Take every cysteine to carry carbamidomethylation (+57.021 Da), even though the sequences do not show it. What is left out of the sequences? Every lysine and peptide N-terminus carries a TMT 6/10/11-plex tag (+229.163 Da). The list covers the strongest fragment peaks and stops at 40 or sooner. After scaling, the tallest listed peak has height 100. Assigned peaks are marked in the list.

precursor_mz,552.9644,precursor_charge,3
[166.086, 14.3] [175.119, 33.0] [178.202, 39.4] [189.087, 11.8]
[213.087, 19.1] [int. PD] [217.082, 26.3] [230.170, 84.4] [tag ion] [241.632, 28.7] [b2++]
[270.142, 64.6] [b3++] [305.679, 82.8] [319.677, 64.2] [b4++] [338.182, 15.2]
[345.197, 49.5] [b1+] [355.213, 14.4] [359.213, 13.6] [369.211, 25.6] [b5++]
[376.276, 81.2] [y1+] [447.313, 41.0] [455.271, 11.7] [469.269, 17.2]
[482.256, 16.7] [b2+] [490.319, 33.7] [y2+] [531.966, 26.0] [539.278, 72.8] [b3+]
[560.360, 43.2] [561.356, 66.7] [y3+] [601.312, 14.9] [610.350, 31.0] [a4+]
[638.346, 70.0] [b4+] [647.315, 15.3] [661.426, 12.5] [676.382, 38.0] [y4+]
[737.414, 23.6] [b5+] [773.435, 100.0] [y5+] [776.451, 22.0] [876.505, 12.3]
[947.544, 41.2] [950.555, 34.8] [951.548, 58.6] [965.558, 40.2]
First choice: N[Deamidated]HGVVM[Oxidation]PDANK - 0.99
Modified residues: deamidation on N1 and oxidation on M6 | Molecular formula: C65[13C]8H119N17[15N]2O22S | Calculated monoisotopic mass: 1655.8707 Da | Error: +0.4 ppm | Matched intensity: 58% | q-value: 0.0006 | Source protein: Methylmalonate-semialdehyde/malonate-semialdehyde dehydrogenase [acylating], mitochondrial (Aldh6a1, Q9EQ20) | Species: Mus musculus | Stretches of unproven order: none

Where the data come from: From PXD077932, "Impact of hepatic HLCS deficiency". The sample originates from Mus musculus. Sample conditions: run type: fraction series; material: liver; genotype: Hlcs floxed; time: 24 h fasted; tmt mix: eGFP-injected control and iCre-injected Hlcs liver knockout; fraction: 15. Proteins were digested with trypsin. The mass spectrometer used was Orbitrap Fusion Lumos, with HCD as the fragmentation method.